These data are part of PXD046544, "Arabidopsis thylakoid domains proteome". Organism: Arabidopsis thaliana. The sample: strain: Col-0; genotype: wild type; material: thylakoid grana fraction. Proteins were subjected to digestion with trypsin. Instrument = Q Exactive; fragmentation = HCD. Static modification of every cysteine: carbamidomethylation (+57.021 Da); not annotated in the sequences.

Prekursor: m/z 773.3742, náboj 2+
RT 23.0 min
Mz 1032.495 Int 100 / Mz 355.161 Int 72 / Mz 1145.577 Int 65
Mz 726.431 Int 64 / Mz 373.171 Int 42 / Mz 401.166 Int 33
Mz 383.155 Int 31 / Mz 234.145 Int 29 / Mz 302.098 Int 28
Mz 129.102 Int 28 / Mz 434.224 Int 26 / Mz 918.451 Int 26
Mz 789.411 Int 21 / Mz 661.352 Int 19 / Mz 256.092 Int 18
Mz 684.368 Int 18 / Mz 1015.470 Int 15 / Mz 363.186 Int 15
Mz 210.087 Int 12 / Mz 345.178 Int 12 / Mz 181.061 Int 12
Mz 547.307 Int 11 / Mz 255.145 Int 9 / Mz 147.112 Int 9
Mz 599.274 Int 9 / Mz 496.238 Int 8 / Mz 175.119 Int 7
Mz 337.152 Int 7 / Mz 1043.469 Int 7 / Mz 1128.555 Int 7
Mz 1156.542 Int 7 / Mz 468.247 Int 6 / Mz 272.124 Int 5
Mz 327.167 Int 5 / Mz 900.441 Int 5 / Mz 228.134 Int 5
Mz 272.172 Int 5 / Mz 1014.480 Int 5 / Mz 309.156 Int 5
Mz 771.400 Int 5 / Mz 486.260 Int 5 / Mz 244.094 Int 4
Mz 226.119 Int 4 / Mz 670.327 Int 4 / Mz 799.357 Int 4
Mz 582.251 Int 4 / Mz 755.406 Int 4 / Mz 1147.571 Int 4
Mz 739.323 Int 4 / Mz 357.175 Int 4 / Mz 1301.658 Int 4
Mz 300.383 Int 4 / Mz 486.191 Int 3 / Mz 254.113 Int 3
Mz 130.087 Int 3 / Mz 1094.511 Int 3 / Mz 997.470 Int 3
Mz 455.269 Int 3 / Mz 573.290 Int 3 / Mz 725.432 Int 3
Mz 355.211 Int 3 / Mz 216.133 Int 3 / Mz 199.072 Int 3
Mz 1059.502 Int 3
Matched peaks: 147.112 is y1 +K, 234.145 is y2 +S, 363.186 is y3 +E, 434.224 is y4 +A, 547.307 is y5 +L, 661.352 is y6 +N, 789.411 is y7 +Q, 918.451 is y8 +E, 1032.495 is y9 +N, 1145.577 is y10 +I, 573.290 is y10 2+, 1301.658 is y12 +GV, 302.098 is b3 +ES(fo)G, 401.166 is b4 +V, 129.102 is y1-H2O, 130.087 is y1-NH3, 216.133 is y2-H2O, 345.178 is y3-H2O, 771.400 is y7-H2O, 900.441 is y8-H2O, 1014.480 is y9-H2O, 1015.470 is y9-NH3, 1128.555 is y10-NH3, 383.155 is b4-H2O, 496.238 is b5-H2O, 739.323 is b7-H2O, 1094.511 is b10-H2O, 373.171 is a4, 228.134 is internal IN, 244.094 is internal NE, 254.113 is internal S(fo)GV-H2O, 272.124 is internal S(fo)GV, 357.175 is internal INE, 486.191 is internal NEQN
Leading candidate: ES(fo)GVINEQNLAESK
ID confidence: uncertain, 55%
Other possibilities: (fo)-ESGVINEQNLAESK [outside chance, 10%]; (fo)-ESGVINEQNIAESK [outside chance, 10%]; anything else [outside chance, 25%]